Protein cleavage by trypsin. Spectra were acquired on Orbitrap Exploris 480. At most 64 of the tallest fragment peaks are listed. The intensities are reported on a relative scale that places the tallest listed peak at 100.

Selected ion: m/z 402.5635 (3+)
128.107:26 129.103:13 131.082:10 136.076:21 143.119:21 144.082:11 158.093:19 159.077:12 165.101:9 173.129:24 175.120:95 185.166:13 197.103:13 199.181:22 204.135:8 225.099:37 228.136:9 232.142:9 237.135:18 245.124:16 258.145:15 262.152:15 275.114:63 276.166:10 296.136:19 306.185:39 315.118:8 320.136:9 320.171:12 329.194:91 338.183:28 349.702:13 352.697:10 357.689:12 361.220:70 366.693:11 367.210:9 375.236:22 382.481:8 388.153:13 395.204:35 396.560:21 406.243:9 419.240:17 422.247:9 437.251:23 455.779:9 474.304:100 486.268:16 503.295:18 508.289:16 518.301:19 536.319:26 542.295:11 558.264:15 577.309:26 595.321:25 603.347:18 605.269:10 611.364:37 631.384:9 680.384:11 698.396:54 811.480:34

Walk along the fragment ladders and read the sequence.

Precursor m/z = 402.5635, charge = 3+, neutral mass = 1204.669 Da.

The y ladder begins at 19.018 (water plus a proton) and is read from the C-terminus:
y1 175.120: +156.102 = R
y2 262.152: +87.032 = S
y3 361.220: +99.068 = V
y4 474.304: +113.084 = L/I
y5 611.364: +137.060 = H
y6 698.396: +87.032 = S
y7 811.480: +113.084 = L/I
Spacing between the final y ion and MH+: 394.20 = an unread stretch

The b ladder begins at 1.007 (a proton) and is read from the N-terminus:
b2 225.099: +224.092 = maybe H + S; order not shown
b3 296.136: +71.037 = A
b4 395.204: +99.068 = V
b5 508.289: +113.085 = L/I
b6 595.321: +87.032 = S

Reading, N- to C-terminus: <224.092>AVLSHLVSR (unresolved stretches are given as masses). L stands for leucine or isoleucine, which have the same mass.

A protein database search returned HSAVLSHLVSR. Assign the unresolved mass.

- HS: calculated 224.091, observed 224.092
Peptide mass: 1204.668 Da (calculated).

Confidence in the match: 99%
Ion assignments: {"131.082": "internal SA-CO", "158.093": "y1-NH3", "159.077": "internal SA", "175.120": "y1", "197.103": "a2", "225.099": "b2", "245.124": "y2-NH3", "258.145": "internal SAV", "262.152": "y2", "296.136": "b3", "306.185": "y5^2", "349.702": "y6^2", "357.689": "b7-H2O^2", "361.220": "y3", "366.693": "b7^2", "367.210": "a4", "395.204": "b4", "396.560": "precursor-H2O^3", "406.243": "y7^2", "455.779": "y8^2", "474.304": "y4", "508.289": "b5", "577.309": "b6-H2O", "595.321": "b6", "611.364": "y5", "680.384": "y6-H2O", "698.396": "y6", "811.480": "y7"}
Apparently also in the isolation window: VHTVVINDPGR (3+, m/z 402.89): y2 232.142, b2 237.135, y3 329.194, b3 338.183, b4 437.251, b5 536.319, y5 558.264